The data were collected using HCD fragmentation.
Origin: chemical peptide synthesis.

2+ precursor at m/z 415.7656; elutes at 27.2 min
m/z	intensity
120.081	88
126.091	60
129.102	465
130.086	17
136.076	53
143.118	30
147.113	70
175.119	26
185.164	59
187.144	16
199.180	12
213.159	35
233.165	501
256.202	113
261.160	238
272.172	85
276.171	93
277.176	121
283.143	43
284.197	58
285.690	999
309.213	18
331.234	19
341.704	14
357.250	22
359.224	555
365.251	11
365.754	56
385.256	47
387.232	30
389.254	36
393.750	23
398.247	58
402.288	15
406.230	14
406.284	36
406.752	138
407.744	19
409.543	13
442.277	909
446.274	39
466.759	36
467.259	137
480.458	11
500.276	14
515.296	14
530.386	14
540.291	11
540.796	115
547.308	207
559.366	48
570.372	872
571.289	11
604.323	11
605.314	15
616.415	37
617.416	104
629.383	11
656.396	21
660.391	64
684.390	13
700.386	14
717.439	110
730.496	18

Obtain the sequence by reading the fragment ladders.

The precursor sits at m/z 415.7656 with charge 2+, so the neutral mass is 829.517 Da.

The y ions, taken from the C-terminus, build up from water plus a proton (19.018):
y1 175.119: +156.101 = R
y2 272.172: +97.053 = P
y3 385.256: +113.084 = L/I
y4 442.277: +57.021 = G
y5 570.372: +128.095 = K
y6 717.439: +147.067 = F
What is left from the last y ion to MH+: 113.08 = L/I

b ladder, starting at 1.007 for a proton, read from the N-terminus:
b2 261.160: +260.153 = possibly F + L/I
b3 389.254: +128.094 = K
b4 446.274: +57.020 = G
b5 559.366: +113.092 = L/I
Subtract the last b ion from the whole peptide (MH+, less water): 253.15 = possibly P + R

The peptide LFKGIPR is the match, with a theoretical mass of 829.517 Da. The masses do not tell L from I, so that choice is not read from the ladders.

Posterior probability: 0.99
What each peak is: 175.119 is y1; 272.172 is y2; 385.256 is y3; 442.277 is y4; 570.372 is y5; 285.690 is y5 2+; 717.439 is y6; 359.224 is y6 2+; 261.160 is b2; 389.254 is b3; 446.274 is b4; 559.366 is b5; 277.176 is y5-NH3 2+; 233.165 is a2; 276.171 is internal-FK; 120.081 is Imm-F